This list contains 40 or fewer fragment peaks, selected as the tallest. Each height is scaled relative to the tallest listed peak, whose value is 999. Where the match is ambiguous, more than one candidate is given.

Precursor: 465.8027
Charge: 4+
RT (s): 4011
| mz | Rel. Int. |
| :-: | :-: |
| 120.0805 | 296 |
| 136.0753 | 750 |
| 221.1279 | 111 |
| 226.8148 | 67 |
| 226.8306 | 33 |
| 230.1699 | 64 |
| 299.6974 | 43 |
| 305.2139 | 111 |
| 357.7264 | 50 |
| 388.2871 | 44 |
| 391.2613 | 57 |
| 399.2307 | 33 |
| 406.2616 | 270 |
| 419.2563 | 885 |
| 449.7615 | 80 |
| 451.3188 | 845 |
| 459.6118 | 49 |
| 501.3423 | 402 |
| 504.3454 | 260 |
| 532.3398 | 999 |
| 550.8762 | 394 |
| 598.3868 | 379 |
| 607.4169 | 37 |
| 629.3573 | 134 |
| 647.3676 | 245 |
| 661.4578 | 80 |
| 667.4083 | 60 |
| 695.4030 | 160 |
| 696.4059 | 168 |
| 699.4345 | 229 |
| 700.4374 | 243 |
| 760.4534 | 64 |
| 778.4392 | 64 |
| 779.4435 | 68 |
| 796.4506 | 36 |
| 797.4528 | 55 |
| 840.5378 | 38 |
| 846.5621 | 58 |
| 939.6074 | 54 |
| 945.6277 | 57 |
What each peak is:
y1 451.3188
y3 661.4578
y6^2+ 501.3423
y7^2+ 550.8762
y8^2+ 607.4169
b1 406.2616
b4 647.3676
b5 760.4534
b4-H2O 629.3573
a3 532.3398
whole tag 305.2139
Call: (tmtpro)-TPGSIVAIRPIK(tmtpro)
Certainty: 99%
Other candidates: none in contention
Elemental formula: C73[13C]14H152N18[15N]4O21; Mass error: -2.0 ppm; From protein: Cell shape-determining protein MreB (mreB, Q6MR84); Location: 84-95; Stretches of unproven order: P2-S4, A7-R9, P10-I11

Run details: Origin (species): Bdellovibrio bacteriovorus HD100. Recorded for this sample: strain: HD100 and K-12 MG1655; material: cell pellet; genotype: wild type; medium: Ca/HEPES buffer. Protease: trypsin. Acquisition was done on Orbitrap Fusion Lumos.